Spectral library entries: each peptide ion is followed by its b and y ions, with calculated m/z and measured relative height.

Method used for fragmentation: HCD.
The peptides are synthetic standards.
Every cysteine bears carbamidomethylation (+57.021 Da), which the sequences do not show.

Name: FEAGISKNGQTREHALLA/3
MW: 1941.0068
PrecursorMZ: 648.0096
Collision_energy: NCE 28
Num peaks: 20
203.139 35 y2
277.118 68 b2
348.155 8 b3
405.177 8 b4
518.261 4 b5
605.320 4 y11 2+
669.368 4 y12 2+
709.855 3 b13 2+
712.884 20 y13 2+
733.388 8 b7
769.426 9 y14 2+
778.384 43 b14 2+
797.937 22 y15 2+
813.903 98 b15 2+
833.455 81 y16 2+
870.445 100 b16 2+
897.977 18 y17 2+
926.987 5 b17 2+
1095.591 3 y10
1209.633 4 y11

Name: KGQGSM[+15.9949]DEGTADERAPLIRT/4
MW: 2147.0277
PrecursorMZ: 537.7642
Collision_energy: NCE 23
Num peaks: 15
120.066 9 y1
314.182 5 b3
360.653 8 b7 2+
414.898 5 y11 3+
425.174 14 b8 2+
458.236 4 b5
478.288 22 y8 2+
535.801 12 y9 2+
571.320 32 y10 2+
605.271 10 b6
621.844 21 y11 2+
650.354 100 y12 2+
714.876 6 y13 2+
720.298 19 b7
772.389 17 y14 2+

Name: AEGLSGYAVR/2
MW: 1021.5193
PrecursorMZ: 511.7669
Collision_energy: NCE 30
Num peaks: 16
175.119 10 y1
201.087 46 b2
258.108 49 b3
274.187 3 y2
326.674 2 y6 2+
345.224 8 y3
371.193 5 b4
383.216 1 y7 2+
411.727 1 y8 2+
458.225 3 b5
508.288 9 y4
565.309 37 y5
652.341 100 y6
765.425 9 y7
822.447 80 y8
951.489 2 y9

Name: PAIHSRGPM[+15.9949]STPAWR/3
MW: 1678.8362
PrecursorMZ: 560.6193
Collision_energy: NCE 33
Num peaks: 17
169.097 73 b2
175.119 14 y1
265.148 3 y4 2+
282.181 11 b3
419.240 3 b4
482.245 2 b9 2+
529.288 21 y4
576.285 6 b11 2+
587.793 17 y10 2+
630.336 8 y5
631.309 63 y11 2+
660.330 6 b13 2+
699.838 100 y12 2+
717.368 8 y6
756.380 50 y13 2+
791.899 36 y14 2+
1018.477 4 y9

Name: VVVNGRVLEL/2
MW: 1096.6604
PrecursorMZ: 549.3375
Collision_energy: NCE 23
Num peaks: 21
132.102 6 y1
199.144 56 b2
261.145 8 y2
298.213 9 b3
313.193 1 b6 2+
362.727 1 b7 2+
374.229 3 y3
412.255 3 b4
419.269 2 b8 2+
450.269 19 y8 2+
483.790 21 b9 2+
499.803 2 y9 2+
625.378 2 b6
629.398 1 y5
686.420 12 y6
724.446 6 b7
800.462 36 y7
837.531 21 b8
899.531 100 y8
966.573 11 b9
998.599 5 y9

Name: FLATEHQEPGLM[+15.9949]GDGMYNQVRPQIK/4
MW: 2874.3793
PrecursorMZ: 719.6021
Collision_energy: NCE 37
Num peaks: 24
147.113 69 y1
260.197 27 y2
261.160 85 b2
485.308 59 y4
491.793 16 y8 2+
573.325 45 y9 2+
612.306 15 b11 2+
641.409 67 y5
667.356 46 y11 2+
699.346 39 b6
740.478 50 y6
753.380 59 y13 2+
827.405 44 b7
868.536 30 y7
872.416 15 y23 3+
956.447 73 b8
960.477 26 y17 2+
982.579 100 y8
1110.521 39 b10
1145.643 69 y9
1223.605 17 b11
1276.683 15 y10
1333.704 29 y11
1505.753 18 y13

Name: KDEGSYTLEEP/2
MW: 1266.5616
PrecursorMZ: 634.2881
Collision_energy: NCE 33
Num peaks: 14
116.071 100 y1
244.129 4 b2
245.113 3 y2
373.172 4 b3
391.172 4 b7 2+
430.193 2 b4
517.225 4 b5
680.289 9 b6
781.336 21 b7
894.420 17 b8
895.404 7 y8
1023.463 18 b9
1024.447 8 y9
1152.505 11 b10

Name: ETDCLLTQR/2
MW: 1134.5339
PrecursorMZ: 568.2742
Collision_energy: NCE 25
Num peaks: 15
175.119 12 y1
231.098 8 b2
303.178 22 y2
395.716 9 y6 2+
404.225 100 y3
453.229 5 y7 2+
503.753 5 y8 2+
506.155 2 b4
517.309 92 y4
619.239 3 b5
630.393 37 y5
732.323 3 b6
790.424 19 y6
905.451 36 y7
1006.499 5 y8

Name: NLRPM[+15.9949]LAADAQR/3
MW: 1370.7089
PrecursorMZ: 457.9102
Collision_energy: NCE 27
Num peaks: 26
175.119 6 y1
228.134 5 b2
241.148 1 b4 2+
245.124 1 y4 2+
280.643 3 y5 2+
303.178 4 y2
314.665 21 b5 2+
316.162 1 y6 2+
371.207 14 b6 2+
374.215 30 y3
384.235 9 b3
406.726 9 b7 2+
442.245 2 b8 2+
489.242 38 y4
494.748 11 y9 2+
499.758 1 b9 2+
560.279 100 y5
572.798 47 y10 2+
628.324 27 b5
629.340 26 y11 2+
631.316 30 y6
741.408 22 b6
744.400 8 y7
812.445 5 b7
891.435 1 y8
988.488 1 y9

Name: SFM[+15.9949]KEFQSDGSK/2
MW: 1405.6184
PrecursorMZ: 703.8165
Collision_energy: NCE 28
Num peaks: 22
147.113 15 y1
234.145 10 y2
235.108 25 b2
291.166 65 y3
382.143 23 b3
406.193 13 y4
493.225 34 y5
510.238 9 b4
513.249 10 y9 2+
586.766 100 y10 2+
621.284 31 y6
639.281 21 b5
660.300 19 y11 2+
768.352 62 y7
786.349 8 b6
897.395 88 y8
914.408 10 b7
1001.440 2 b8
1025.490 67 y9
1116.467 17 b9
1172.525 17 y10
1260.520 3 b11

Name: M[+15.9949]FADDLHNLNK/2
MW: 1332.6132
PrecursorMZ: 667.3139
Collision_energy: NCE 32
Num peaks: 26
147.113 35 y1
261.156 64 y2
295.111 91 b2
313.174 2 y5 2+
366.148 53 b3
369.716 2 y6 2+
374.240 17 y3
423.676 1 b7 2+
427.230 3 y7 2+
480.698 7 b8 2+
484.743 8 y8 2+
488.283 61 y4
520.262 16 y9 2+
537.240 2 b9 2+
593.796 15 y10 2+
596.202 12 b5
625.342 53 y5
709.286 7 b6
738.426 33 y6
846.345 10 b7
853.453 30 y7
960.388 10 b8
968.480 65 y8
1039.517 100 y9
1073.472 9 b9
1186.585 22 y10